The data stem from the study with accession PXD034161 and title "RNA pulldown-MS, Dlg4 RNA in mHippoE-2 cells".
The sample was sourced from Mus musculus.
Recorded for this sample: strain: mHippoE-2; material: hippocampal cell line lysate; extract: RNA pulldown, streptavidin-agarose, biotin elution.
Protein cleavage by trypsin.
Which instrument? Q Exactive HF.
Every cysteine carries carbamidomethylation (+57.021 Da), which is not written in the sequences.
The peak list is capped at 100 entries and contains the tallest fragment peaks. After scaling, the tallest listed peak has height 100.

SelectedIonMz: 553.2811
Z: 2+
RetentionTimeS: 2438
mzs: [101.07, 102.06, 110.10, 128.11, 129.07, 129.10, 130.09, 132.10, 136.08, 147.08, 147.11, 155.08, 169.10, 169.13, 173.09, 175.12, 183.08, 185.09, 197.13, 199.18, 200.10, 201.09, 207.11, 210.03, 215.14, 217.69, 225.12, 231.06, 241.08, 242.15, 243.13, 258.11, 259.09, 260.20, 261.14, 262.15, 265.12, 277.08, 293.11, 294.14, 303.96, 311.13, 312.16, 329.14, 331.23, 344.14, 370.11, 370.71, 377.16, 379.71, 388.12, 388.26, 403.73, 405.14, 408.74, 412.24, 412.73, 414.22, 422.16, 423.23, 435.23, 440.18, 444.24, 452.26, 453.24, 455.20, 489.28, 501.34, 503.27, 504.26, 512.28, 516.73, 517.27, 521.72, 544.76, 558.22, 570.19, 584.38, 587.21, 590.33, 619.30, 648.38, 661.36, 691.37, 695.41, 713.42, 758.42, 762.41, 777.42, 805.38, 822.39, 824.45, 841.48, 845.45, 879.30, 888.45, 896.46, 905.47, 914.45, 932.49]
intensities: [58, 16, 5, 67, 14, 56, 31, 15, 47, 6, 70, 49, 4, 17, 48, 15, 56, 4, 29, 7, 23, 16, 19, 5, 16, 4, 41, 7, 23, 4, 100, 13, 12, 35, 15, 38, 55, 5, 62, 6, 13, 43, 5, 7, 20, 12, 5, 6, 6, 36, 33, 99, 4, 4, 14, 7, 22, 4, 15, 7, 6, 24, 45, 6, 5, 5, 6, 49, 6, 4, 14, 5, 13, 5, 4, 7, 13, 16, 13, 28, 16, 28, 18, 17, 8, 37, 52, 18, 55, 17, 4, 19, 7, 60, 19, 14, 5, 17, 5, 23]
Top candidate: EAQEM[+15.9949]IGALK
Confidence: very high
PTMs: oxidation on M5; Monoisotopic mass: 1104.5485 Da; Precursor mass error: -0.8 ppm; Share of listed intensity explained: 40%; Backbone bonds with an ion: 8 of 9; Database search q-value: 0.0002; Protein: Cytospin-A (Specc1l, Q2KN98); Stretches of unproven order: E1-A2
Assignments: 147.11 (y1); 260.20 (y2); 331.23 (y3); 388.26 (y4); 501.34 (y5); 648.38 (y6); 777.42 (y7); 905.47 (y8); 453.24 (y8++); 201.09 (b2); 329.14 (b3); 129.10 (y1-H2O); 130.09 (y1-NH3); 584.38 (y6-CH4SO); 713.42 (y7-CH4SO); 841.48 (y8-CH4SO); 888.45 (y8-NH3); 444.24 (y8-H2O++); 183.08 (b2-H2O); 311.13 (b3-H2O); 440.18 (b4-H2O); 587.21 (b5-H2O); 102.06 (a1); 173.09 (a2); 544.76 (prec-NH3++); 242.15 (int. IGA); 405.14 (int. QEM[+15.9949]); 101.07 (imm. Q)